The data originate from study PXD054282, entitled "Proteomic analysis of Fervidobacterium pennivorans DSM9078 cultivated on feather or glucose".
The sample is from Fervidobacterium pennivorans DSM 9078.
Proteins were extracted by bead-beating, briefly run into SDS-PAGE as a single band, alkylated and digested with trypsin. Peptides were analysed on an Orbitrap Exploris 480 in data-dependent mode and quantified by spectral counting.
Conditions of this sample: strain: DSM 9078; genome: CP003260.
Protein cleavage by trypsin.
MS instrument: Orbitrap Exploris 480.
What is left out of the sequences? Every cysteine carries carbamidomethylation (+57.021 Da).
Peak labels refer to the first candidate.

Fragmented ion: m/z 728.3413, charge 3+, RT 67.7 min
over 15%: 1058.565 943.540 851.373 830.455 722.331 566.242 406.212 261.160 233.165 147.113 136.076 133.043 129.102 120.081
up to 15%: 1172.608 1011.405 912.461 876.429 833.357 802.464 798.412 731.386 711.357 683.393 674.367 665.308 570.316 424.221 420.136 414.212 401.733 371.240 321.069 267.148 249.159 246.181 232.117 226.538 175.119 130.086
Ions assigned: 147.113 (y1), 246.181 (y2), 406.212 (y3), 566.242 (y4), 665.308 (y5), 722.331 (y6), 851.373 (y7), 1011.405 (y8), 261.160 (b2), 424.221 (b3), 674.367 (b5), 731.386 (b6), 830.455 (b7), 943.540 (b8), 1058.565 (b9), 1172.608 (b10), 129.102 (y1-H2O), 130.086 (y1-NH3), 833.357 (y7-H2O), 233.165 (a2), 802.464 (a7), 321.069 (internal CC), 414.212 (internal YLH), 420.136 (internal VCC), 120.081 (imm. F), 133.043 (imm. C(cam)), 136.076 (imm. Y)
Rank 1: FLYLHGVIDNCEGVCCVK
Certainty: 0.99
Modifications: only the fixed ones
Molecular formula: C95H147N25O28S3
Calculated monoisotopic mass: 2182.0010 Da
Error: +0.5 ppm
Matched intensity: 87%
Backbone bonds with an ion: 15 of 17
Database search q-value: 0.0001
Protein match: ATP-binding protein (Ferpe_1580, H9UDQ1)
Species: Fervidobacterium pennivorans
Precursor neutral mass: 2182.002 Da